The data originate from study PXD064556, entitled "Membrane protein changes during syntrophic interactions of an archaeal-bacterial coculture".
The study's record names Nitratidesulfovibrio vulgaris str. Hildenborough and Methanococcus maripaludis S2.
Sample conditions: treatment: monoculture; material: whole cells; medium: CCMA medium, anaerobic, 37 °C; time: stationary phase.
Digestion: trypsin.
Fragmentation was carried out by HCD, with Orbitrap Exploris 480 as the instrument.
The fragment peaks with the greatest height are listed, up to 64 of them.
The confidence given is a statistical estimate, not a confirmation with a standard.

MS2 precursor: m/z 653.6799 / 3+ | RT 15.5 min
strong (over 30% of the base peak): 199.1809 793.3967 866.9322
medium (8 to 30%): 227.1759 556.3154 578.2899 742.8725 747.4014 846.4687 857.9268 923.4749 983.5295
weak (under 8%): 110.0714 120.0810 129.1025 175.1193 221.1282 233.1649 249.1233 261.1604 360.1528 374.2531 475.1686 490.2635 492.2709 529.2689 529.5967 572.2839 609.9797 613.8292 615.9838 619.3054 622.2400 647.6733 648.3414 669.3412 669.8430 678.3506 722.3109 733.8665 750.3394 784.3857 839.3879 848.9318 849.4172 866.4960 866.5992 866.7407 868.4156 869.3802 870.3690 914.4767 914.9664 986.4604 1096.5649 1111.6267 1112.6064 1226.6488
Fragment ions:
866.9322 → y14²⁺
199.1809 → a2
793.3967 → y13²⁺
227.1759 → b2
742.8725 → y12²⁺
747.4014 → y6
923.4749 → y15²⁺
983.5295 → y8
578.2899 → y14³⁺
857.9268 → y14-H2O²⁺
556.3154 → y9²⁺
846.4687 → y7
120.0810 → imm. F
678.3506 → y11²⁺
175.1193 → y1
619.3054 → y5
490.2635 → y4
615.9838 → y15³⁺
613.8292 → y10²⁺
492.2709 → y8²⁺
733.8665 → y12-H2O²⁺
1111.6267 → y9
221.1282 → FT-CO internal
529.2689 → y13³⁺
784.3857 → y13-H2O²⁺
233.1649 → IF-CO internal
914.9664 → y15-NH3²⁺
249.1233 → FT internal
1226.6488 → y10
669.8430 → y11-NH3²⁺
669.3412 → y11-H2O²⁺
475.1686 → TEED internal
261.1604 → IF internal
110.0714 → imm. H
647.6733 → p-H2O³⁺
Matches:
1) IIFTEEDKHVKESVER [99%]
Molecular formula: C86H139N23O29; Monoisotopic mass: 1958.0109 Da; Precursor mass error: +3.6 ppm; Intensity explained: 89%; Bonds covered: 13 of 15; Taxon: Methanococcus maripaludis; Precursor neutral mass: 1958.018 Da; Order taken from the database: S13-E15